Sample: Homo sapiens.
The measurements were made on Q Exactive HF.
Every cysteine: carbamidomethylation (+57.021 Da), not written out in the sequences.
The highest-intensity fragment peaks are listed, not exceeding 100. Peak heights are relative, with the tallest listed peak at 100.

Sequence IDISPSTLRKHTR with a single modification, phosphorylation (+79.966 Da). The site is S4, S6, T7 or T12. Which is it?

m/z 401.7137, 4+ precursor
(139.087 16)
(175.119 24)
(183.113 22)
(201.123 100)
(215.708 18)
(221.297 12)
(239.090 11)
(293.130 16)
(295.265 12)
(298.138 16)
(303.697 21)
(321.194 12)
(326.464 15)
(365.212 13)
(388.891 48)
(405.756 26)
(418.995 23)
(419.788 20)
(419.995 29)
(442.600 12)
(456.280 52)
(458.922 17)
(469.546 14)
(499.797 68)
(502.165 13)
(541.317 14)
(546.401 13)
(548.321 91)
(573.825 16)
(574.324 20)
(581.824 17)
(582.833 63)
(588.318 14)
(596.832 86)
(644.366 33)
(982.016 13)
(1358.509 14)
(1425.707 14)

The evidence from y8(2+) at 499.797 and y9(2+) at 548.321 fits S4 and not S6. The ions y7(2+) at 456.280, y8(2+) at 499.797 and y9(2+) at 548.321 fit S4 and not T7. The fragment evidence, y7(2+) at 456.280, y8(2+) at 499.797 and y9(2+) at 548.321, agrees with S4 but not with T12. It is on S4, making the peptide IDIS(ph)PSTLRKHTR.

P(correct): 0.99
Peak assignments: 175.119 y1 | 201.123 a2 | 405.756 y6(2+) | 456.280 y7(2+) | 499.797 y8(2+) | 541.317 y4 | 548.321 y9(2+) | 582.833 y10-H3PO4(2+)